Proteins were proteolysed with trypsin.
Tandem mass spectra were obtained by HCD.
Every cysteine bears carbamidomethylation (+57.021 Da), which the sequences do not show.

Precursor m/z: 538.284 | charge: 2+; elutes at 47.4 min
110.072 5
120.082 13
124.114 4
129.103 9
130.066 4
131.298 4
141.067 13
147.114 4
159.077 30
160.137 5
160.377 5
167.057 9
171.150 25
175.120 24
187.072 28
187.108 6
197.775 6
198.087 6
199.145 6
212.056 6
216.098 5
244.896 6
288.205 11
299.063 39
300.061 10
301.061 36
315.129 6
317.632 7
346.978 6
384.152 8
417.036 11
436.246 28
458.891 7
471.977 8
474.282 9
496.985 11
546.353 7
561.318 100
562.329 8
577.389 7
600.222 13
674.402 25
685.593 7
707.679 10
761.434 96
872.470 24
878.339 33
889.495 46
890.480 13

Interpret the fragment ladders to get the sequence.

The neutral mass calculated from the precursor m/z 538.284 and charge 2+ is 1074.553 Da.

Here is the y series, read from the C-terminus and starting from water plus a proton (19.018):
y1 175.120: +156.102 = R
y2 288.205: +113.085 = L/I
y3 474.282: +186.077 = W
y4 561.318: +87.036 = S
y5 674.402: +113.084 = L/I
y6 761.434: +87.032 = S
y7 889.495: +128.061 = Q
Spacing between the final y ion and MH+: 186.07 = a gap consistent with W, or A + D, or E + G

b series, N-terminal end first, starting from the mass of a proton (1.007):
b? 187.072: +186.065 = a gap consistent with W, or A + D, or E + G
b? 315.129: +128.057 = Q

The steps fix {186.065}QSLSWLR, where a mass stands for residues that they leave open. I and L are not distinguished.

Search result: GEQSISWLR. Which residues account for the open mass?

186.065: GE, 186.064 by calculation
Peptide mass: 1074.546 Da (calculated).

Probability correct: 99%
Fragment assignments:
175.120	y1
288.205	y2
474.282	y3
561.318	y4
674.402	y5
761.434	y6
889.495	y7
187.072	b2
315.129	b3
872.470	y7-NH3
436.246	y7-H2O++
384.152	b4-H2O
159.077	a2
198.087	int(QS-H2O)
216.098	int(QS)